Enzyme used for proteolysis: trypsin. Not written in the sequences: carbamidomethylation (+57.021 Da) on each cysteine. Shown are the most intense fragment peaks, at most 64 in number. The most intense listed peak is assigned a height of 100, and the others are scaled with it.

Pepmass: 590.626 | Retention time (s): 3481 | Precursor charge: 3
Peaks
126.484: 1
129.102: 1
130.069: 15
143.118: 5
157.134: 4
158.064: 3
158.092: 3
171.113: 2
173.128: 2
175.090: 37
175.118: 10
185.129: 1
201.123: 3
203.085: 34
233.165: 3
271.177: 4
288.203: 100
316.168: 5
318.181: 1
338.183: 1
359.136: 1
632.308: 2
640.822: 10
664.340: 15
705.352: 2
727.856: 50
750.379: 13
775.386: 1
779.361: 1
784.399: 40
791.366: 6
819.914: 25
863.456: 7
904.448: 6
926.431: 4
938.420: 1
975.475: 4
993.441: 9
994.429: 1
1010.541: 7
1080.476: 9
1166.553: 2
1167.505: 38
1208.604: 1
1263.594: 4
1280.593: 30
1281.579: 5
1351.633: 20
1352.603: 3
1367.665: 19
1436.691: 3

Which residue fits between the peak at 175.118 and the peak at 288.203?
It works out to 113.085, which fits leucine or isoleucine (L/I) (residue mass 113.084).

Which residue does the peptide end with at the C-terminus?
Arginine, i.e. R.

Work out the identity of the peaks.
175.118 (y1); 288.203 (y2); 664.340 (y5); 779.361 (y6); 926.431 (y7); 640.822 (y10++); 727.856 (y12++); 784.399 (y13++); 819.914 (y14++); 203.085 (b2); 316.168 (b3); 158.092 (y1-NH3); 271.177 (y2-NH3); 1166.553 (y9-NH3); 1263.594 (y10-NH3); 632.308 (y10-NH3++); 1436.691 (y12-H2O); 775.386 (y13-H2O++); 175.090 (a2); 157.134 (internal AI-CO); 173.128 (internal IS-CO); 185.129 (internal AI); 201.123 (internal IS)

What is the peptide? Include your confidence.
MAISSPTRFDFNDLR
Chance of being right: 0.99
Not ruled out: none in contention

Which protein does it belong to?
Eukaryotic translation initiation factor 3 subunit M (SMACR_00633, A0A8S8ZYU7), residues 217 to 231.